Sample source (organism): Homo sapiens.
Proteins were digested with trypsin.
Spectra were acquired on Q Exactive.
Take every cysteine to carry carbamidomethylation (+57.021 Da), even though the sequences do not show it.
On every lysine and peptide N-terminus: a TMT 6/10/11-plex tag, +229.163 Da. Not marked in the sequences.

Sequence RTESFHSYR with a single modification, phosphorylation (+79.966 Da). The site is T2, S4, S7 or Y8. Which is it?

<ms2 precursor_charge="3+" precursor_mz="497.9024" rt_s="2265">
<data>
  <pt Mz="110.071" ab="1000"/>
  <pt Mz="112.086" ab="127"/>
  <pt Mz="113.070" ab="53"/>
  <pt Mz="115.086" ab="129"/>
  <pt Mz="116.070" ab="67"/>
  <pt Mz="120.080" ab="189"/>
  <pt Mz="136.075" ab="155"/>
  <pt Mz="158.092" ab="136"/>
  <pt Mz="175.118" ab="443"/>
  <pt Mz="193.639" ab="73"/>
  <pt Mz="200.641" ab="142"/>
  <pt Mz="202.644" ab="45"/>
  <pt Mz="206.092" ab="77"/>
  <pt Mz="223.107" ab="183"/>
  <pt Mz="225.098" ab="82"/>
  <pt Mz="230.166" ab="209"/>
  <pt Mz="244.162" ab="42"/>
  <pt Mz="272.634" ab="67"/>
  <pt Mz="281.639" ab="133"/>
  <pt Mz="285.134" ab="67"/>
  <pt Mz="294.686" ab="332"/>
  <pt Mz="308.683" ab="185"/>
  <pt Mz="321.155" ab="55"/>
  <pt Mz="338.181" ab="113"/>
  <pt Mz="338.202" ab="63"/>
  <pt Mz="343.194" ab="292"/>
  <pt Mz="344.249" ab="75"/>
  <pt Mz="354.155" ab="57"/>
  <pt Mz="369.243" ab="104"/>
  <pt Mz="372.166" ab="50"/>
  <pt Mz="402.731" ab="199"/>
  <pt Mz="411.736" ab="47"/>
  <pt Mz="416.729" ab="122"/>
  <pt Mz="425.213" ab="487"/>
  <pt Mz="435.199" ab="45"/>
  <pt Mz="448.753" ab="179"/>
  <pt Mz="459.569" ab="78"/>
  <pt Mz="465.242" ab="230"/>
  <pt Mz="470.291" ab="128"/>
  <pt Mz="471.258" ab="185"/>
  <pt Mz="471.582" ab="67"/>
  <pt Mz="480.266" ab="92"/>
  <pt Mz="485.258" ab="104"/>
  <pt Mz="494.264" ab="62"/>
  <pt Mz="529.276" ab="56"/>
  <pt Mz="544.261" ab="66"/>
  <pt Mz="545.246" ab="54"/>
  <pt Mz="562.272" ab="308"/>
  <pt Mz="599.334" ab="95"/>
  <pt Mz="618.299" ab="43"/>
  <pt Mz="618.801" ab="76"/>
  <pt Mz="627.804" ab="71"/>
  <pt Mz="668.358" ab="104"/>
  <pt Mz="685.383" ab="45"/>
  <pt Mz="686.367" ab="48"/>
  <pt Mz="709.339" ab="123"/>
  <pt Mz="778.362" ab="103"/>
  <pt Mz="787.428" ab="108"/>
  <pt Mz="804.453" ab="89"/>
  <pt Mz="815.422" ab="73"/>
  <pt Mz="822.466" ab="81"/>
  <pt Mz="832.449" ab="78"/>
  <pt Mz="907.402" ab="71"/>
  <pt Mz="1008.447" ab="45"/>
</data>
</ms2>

The answer is S4, corresponding to RTES[Phospho]FHSYR. The ions b2++ at 244.162 and b3++ at 308.683 fit S4 and not T2. y4++ at 281.639, y3 at 425.213 and y4 at 562.272 will fit S4 but will not fit S7. There is a fit between y4++ at 281.639, y3 at 425.213 and y4 at 562.272 and S4, and none between y4++ at 281.639, y3 at 425.213 and y4 at 562.272 and Y8.

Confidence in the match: firm, 99%
Ion assignments:
m/z 110.071: immonium H
m/z 112.086: immonium R-NH3
m/z 120.080: immonium F
m/z 136.075: immonium Y
m/z 158.092: y1-NH3
m/z 175.118: y1
m/z 193.639: b1++
m/z 225.098: internal HS
m/z 244.162: b2++
m/z 272.634: y4-H2O++
m/z 281.639: y4++
m/z 285.134: internal FH
m/z 308.683: b3++
m/z 321.155: y2-NH3
m/z 338.181: y2
m/z 343.194: b4-H3PO4++
m/z 354.155: internal FHS-H2O
m/z 372.166: internal FHS
m/z 416.729: b5-H3PO4++
m/z 425.213: y3
m/z 465.242: precursor-H3PO4+++
m/z 470.291: b2-NH3
m/z 485.258: b6-H3PO4++
m/z 544.261: y4-H2O
m/z 545.246: y4-NH3
m/z 562.272: y4
m/z 599.334: b3-NH3
m/z 685.383: b4-H3PO4
m/z 709.339: y5
m/z 778.362: y6-H3PO4
m/z 832.449: b5-H3PO4
m/z 907.402: y7-H3PO4
m/z 1008.447: y8-H3PO4